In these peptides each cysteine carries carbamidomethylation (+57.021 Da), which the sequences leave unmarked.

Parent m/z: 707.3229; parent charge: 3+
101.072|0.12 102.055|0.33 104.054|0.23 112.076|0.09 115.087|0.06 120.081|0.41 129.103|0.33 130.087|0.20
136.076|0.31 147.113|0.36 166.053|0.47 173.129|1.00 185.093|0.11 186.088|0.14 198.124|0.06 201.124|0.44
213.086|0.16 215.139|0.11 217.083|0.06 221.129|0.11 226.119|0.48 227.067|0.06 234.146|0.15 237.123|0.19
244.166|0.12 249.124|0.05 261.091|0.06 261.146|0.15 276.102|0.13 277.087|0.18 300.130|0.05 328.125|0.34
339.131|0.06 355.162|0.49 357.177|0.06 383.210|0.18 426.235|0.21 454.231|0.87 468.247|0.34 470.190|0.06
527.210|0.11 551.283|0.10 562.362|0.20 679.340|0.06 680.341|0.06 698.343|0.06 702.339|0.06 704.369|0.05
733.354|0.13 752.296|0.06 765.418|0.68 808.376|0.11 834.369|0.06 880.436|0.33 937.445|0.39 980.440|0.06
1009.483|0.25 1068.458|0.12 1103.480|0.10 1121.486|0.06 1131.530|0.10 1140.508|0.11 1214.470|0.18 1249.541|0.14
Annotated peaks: 173.129 = internal SI-CO, 454.231 = b4, 765.418 = y7, 355.162 = b3, 226.119 = b2, 201.124 = internal SI, 120.081 = immonium F, 147.113 = y1, 468.247 = y4, 880.436 = y8, 102.055 = immonium E, 129.103 = y1-H2O, 1009.483 = y9, 104.054 = immonium M, 426.235 = a4, 130.087 = y1-NH3, 383.210 = y7++, 213.086 = internal DP, 234.146 = y2, 101.072 = immonium Q, 808.376 = b7, 185.093 = internal PS, 527.210 = internal PQEN(deam)G, 551.283 = b5, 261.091 = internal ME, 980.440 = b9, 679.340 = b6, 198.124 = a2, 470.190 = internal PQEN(deam), 357.177 = internal QEV
Putative IDs: {"PQEVPQEN(deam)GMEDPSISFSK": "99%"}
Formula: C90H138N22O35S
Intensity explained: 65%
Backbone bonds with an ion: 13 of 18
Protein match: Nucleolar protein 56 (NOP56, O00567)
Residues: 487-505
Protein's organism: Homo sapiens
Observed mass: 2118.947 Da

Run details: In terms of species, the sample is from Homo sapiens. Sample conditions: material: colorectal tissue, microdissected cells (FFPE); clinical group: adenoma. Cleaved with trypsin. Which fragmentation method? HCD.